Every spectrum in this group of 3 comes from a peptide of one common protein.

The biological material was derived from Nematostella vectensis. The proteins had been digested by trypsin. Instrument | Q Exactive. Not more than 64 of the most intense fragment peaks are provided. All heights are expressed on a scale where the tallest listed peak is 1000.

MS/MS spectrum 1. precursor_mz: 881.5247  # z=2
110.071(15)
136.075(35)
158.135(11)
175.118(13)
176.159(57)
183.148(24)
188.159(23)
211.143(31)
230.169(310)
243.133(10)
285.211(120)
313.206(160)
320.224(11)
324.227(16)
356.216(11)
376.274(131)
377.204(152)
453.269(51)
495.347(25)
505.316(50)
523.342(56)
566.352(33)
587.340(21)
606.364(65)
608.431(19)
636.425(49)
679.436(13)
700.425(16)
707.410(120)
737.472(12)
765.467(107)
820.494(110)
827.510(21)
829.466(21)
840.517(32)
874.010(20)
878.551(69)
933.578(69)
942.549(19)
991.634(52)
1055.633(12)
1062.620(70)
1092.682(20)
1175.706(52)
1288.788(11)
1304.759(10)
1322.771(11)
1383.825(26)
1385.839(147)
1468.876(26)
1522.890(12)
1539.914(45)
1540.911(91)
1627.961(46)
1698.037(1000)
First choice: [TMT6plex]-M[Oxidation]PLLEIITTEK[TMT6plex]
Confidence: 99%
Fragment ions:
| m/z | ion |
|---|---|
| 230.17 | cleaved tag |
| 324.23 | internal-PLL |
| 356.22 | internal-LLE |
| 376.27 | y1 |
| 377.20 | b1 |
| 453.27 | internal-PLLE |
| 505.32 | y2 |
| 523.34 | b3-CH4SO |
| 566.35 | internal-PLLEI |
| 587.34 | b3 |
| 606.36 | y3 |
| 636.43 | b4-CH4SO |
| 679.44 | internal-PLLEII |
| 700.43 | b4 |
| 707.41 | y4 |
| 765.47 | b5-CH4SO |
| 820.49 | y5 |
| 829.47 | b5 |
| 878.55 | b6-CH4SO |
| 933.58 | y6 |
| 942.55 | b6 |
| 991.63 | b7-CH4SO |
| 1055.63 | b7 |
| 1062.62 | y7 |
| 1092.68 | b8-CH4SO |
| 1175.71 | y8 |
| 1288.79 | y9 |
| 1322.77 | b10-CH4SO |
| 1385.84 | y10 |

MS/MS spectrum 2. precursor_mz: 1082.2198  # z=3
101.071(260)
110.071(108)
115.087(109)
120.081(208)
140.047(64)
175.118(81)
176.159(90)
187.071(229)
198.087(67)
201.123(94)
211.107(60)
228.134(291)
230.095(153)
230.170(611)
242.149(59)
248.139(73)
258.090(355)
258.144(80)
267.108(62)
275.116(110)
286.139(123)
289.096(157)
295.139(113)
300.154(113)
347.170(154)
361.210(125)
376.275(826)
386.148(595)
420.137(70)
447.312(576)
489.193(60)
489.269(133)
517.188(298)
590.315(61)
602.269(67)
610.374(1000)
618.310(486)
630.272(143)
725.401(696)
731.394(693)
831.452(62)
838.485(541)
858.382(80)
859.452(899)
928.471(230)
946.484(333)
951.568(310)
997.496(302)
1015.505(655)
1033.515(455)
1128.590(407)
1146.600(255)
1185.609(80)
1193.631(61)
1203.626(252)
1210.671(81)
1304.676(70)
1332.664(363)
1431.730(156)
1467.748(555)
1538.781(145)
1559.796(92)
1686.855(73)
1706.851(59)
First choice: [TMT6plex]-MQELQSSIGEVQFAPC[Carbamidomethyl]QMLLDYAK[TMT6plex]
Confidence: 99%
Fragment ions:
| m/z | ion |
|---|---|
| 101.07 | imm(Q) |
| 120.08 | imm(F) |
| 187.07 | internal-GE |
| 201.12 | internal-SI |
| 228.13 | internal-VQ |
| 230.10 | internal-PC[Carbamidomethyl]-CO |
| 230.17 | cleaved tag |
| 242.15 | internal-LQ |
| 258.09 | internal-PC[Carbamidomethyl] |
| 258.14 | internal-SIG |
| 286.14 | internal-GEV |
| 289.10 | internal-C[Carbamidomethyl]Q |
| 300.15 | internal-IGE |
| 347.17 | internal-QFA |
| 361.21 | b1 |
| 376.28 | y1 |
| 386.15 | internal-PC[Carbamidomethyl]Q |
| 420.14 | internal-C[Carbamidomethyl]QM |
| 447.31 | y2 |
| 489.27 | b2 |
| 517.19 | internal-PC[Carbamidomethyl]QM |
| 590.32 | a3 |
| 610.37 | y3 |
| 618.31 | b3 |
| 630.27 | internal-PC[Carbamidomethyl]QML |
| 725.40 | y4 |
| 731.39 | b4 |
| 831.45 | a5 |
| 838.49 | y5 |
| 859.45 | b5 |
| 928.47 | b6-H2O |
| 946.48 | b6 |
| 951.57 | y6 |
| 1015.51 | b7-H2O |
| 1033.52 | b7 |
| 1128.59 | b8-H2O |
| 1146.60 | b8 |
| 1185.61 | b9-H2O |
| 1193.63 | y8-NH3 |
| 1203.63 | b9 |
| 1210.67 | y8 |
| 1304.68 | a10 |
| 1332.66 | b10 |
| 1431.73 | b11 |
| 1467.75 | y10 |
| 1538.78 | y11 |
| 1559.80 | b12 |
| 1706.85 | b13 |

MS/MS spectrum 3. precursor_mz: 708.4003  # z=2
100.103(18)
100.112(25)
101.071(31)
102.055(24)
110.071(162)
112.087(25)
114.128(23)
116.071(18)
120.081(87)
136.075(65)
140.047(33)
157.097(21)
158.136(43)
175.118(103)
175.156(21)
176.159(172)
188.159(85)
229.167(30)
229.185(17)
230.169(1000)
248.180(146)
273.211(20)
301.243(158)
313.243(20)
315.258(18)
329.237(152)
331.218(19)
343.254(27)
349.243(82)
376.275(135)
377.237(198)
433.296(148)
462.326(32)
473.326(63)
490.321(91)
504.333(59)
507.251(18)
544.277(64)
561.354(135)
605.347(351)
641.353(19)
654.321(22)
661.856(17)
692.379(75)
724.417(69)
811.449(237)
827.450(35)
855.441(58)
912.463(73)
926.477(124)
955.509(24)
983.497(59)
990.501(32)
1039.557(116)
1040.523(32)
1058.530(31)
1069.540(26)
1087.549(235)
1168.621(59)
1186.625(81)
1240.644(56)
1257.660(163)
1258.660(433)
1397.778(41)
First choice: [TMT6plex]-FLDSYGAGK[TMT6plex]
Confidence: 99%
Fragment ions:
| m/z | ion |
|---|---|
| 120.08 | imm(F) |
| 136.08 | imm(Y) |
| 230.17 | cleaved tag |
| 349.24 | a1 |
| 376.28 | y1 |
| 377.24 | b1 |
| 433.30 | y2 |
| 462.33 | a2 |
| 490.32 | b2 |
| 504.33 | y3 |
| 561.35 | y4 |
| 605.35 | b3 |
| 692.38 | b4 |
| 724.42 | y5 |
| 811.45 | y6 |
| 827.45 | a5 |
| 855.44 | b5 |
| 912.46 | b6 |
| 926.48 | y7 |
| 955.51 | a7 |
| 983.50 | b7 |
| 1039.56 | y8 |
| 1040.52 | b8 |

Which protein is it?
Enoyl-CoA hydratase (NEMVEDRAFT_v1g195800, A7T5A3).

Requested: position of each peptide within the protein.
MPLLEIITTEK (150-160), FLDSYGAGK (361-369), MQELQSSIGEVQFAPCQMLLDYAK (374-397).

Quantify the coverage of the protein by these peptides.
The peptides include 44 of the 406 residues of the protein (11%).